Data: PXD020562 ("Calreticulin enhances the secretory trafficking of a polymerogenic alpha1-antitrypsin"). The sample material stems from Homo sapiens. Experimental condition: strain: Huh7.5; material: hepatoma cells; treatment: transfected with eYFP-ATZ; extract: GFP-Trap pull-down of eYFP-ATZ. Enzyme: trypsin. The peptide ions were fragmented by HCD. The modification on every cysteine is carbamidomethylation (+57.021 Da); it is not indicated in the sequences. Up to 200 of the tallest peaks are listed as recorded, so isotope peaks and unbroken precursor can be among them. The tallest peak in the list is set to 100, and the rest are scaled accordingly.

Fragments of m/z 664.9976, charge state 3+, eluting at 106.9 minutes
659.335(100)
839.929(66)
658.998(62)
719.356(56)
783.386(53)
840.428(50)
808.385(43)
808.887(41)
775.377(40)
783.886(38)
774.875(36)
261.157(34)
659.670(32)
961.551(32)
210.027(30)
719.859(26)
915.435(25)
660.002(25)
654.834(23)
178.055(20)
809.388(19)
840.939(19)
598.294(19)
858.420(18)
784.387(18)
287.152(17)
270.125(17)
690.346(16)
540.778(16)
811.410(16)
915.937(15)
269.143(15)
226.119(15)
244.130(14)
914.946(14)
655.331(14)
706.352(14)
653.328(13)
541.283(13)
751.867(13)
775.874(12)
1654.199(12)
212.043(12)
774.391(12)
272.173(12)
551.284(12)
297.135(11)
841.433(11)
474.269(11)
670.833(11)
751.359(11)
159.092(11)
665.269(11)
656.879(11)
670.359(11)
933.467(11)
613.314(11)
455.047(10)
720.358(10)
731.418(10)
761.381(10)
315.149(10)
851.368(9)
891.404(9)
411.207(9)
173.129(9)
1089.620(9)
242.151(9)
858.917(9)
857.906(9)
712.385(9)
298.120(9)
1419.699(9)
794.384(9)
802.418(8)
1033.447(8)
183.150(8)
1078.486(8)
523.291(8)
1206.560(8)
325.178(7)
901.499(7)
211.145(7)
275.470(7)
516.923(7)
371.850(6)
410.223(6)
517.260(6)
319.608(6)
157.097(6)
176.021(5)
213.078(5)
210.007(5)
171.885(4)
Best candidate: QWLQEIDRYASENVNK (0.99)
Mods: none | Calculated monoisotopic mass: 1991.9701 Da | Share of listed intensity explained: 65% | Bond coverage: 10 of 15 | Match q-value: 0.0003 | Residues whose order the peaks leave open: Q1-W2, R8-Y9, S11-E12, N13-V14, N15-K16
Annotation: Imm-W (159.09) | int(LQ) (242.15) | y2-NH3 (244.13) | y2 (261.16) | a2 (287.15) | b2-H2O (297.14) | b2-NH3 (298.12) | b2 (315.15) | b3-H2O (410.22) | b3-NH3 (411.21) | y4 (474.27) | y9(2+) (540.78) | y9(2+) M+1 (541.28) | y10(2+) (598.29) | y11(2+) (654.83) | y11(2+) M+1 (655.33) | precursor-H2O(3+) (659.00) | precursor-H2O(3+) M+1 (659.34) | precursor-H2O(3+) M+2 (659.67) | precursor-H2O(3+) M+3 (660.00) | y6 (690.35) | y12(2+) (719.36) | y12(2+) M+1 (719.86) | y12(2+) M+2 (720.36) | b12-H2O(2+) (751.36) | b12-H2O(2+) M+1 (751.87) | y7 (761.38) | y13-NH3(2+) (774.88) | y13-NH3(2+) M+1 (775.38) | y13-NH3(2+) M+2 (775.87) | y13(2+) (783.39) | y13(2+) M+1 (783.89) | y13(2+) M+2 (784.39) | b13-H2O(2+) (808.39) | b13-H2O(2+) M+1 (808.89) | b13-H2O(2+) M+2 (809.39) | y14(2+) (839.93) | y14(2+) M+1 (840.43) | b15-H2O(2+) (914.95) | b15-NH3(2+) (915.44) | b15-NH3(2+) M+1 (915.94) | y12-H2O (1419.70)